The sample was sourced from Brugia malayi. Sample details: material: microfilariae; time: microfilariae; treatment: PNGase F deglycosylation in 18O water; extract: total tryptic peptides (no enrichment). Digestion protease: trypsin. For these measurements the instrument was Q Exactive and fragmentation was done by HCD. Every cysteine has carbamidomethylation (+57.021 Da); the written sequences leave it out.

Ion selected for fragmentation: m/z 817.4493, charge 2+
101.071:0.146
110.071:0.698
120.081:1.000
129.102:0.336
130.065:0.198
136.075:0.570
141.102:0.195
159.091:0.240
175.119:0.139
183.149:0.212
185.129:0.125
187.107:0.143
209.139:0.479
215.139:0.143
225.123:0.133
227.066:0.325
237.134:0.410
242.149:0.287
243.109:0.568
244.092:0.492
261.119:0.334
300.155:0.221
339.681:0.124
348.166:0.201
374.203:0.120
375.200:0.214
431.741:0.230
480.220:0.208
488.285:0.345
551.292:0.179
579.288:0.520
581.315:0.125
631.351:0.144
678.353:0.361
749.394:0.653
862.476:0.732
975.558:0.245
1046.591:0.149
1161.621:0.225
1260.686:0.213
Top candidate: HVENVVALLADVLQN
ID confidence: secure
PTMs: none
Elemental formula: C72H120N20O23
Monoisotopic mass: 1632.8835 Da
Error: +0.3 ppm
Bonds covered: 11 of 14
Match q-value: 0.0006
Peptide ends: one end was not made by the enzyme
Stretches of unproven order: H1-V2, E3-N4, Q14-N15
Labelled peaks: y2 at 261.119, y3 at 374.203, b2 at 237.134, b4 at 480.220, b5 at 579.288, b6 at 678.353, b7 at 749.394, b7(2+) at 375.200, b8 at 862.476, b8(2+) at 431.741, b9 at 975.558, b9(2+) at 488.285, b10 at 1046.591, b11 at 1161.621, b11(2+) at 581.315, b12 at 1260.686, y2-H2O at 243.109, y2-NH3 at 244.092, b3-H2O at 348.166, a2 at 209.139, a5 at 551.292, internal-AL at 185.129, internal-LQ at 242.149, internal-LAD at 300.155, Q immonium at 101.071, H immonium at 110.071